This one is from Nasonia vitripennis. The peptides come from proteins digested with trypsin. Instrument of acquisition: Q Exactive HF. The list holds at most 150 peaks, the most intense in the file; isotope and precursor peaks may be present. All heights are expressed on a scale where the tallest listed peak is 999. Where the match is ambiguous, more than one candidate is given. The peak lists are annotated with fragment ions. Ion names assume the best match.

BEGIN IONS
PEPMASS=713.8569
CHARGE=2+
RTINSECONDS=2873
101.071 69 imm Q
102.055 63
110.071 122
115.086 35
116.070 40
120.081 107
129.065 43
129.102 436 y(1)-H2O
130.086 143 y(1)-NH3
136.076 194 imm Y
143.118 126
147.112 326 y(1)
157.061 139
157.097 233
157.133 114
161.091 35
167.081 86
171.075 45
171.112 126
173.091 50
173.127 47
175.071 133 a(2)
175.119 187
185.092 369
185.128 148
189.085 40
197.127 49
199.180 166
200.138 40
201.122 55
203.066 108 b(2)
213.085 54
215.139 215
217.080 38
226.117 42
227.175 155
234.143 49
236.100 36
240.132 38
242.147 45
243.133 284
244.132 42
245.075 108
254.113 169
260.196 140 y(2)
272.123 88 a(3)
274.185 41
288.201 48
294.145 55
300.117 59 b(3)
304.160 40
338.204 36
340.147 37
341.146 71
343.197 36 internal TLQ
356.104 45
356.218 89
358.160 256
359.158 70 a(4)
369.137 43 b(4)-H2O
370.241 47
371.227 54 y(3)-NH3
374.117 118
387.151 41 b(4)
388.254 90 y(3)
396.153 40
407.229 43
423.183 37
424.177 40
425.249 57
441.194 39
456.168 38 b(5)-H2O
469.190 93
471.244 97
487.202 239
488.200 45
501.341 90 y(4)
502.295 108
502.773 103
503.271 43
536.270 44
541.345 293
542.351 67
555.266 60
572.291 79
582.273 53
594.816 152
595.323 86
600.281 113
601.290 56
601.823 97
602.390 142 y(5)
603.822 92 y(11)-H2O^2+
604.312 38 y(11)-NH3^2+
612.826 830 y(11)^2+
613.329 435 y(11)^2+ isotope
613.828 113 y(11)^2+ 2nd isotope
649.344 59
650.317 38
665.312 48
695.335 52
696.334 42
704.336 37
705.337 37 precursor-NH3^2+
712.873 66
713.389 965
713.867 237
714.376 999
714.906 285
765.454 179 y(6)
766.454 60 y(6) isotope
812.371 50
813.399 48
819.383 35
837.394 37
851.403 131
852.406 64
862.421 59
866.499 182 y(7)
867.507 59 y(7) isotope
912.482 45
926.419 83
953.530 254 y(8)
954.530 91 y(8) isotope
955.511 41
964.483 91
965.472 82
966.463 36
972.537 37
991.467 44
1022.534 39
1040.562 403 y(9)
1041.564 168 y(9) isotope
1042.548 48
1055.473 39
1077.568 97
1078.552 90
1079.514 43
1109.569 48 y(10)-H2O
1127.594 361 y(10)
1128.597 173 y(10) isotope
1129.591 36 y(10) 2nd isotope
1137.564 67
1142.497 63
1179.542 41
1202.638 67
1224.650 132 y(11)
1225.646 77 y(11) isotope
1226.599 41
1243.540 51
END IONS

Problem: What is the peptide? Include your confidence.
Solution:
1. SDPSSSTYTLQIK - 99%

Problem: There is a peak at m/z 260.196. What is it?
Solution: Peak m/z 260.196 -> y(2): the last 2 residues (IK), charge 1+.

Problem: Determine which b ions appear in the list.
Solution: b2, b3 and b4.

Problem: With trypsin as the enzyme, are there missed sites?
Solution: None.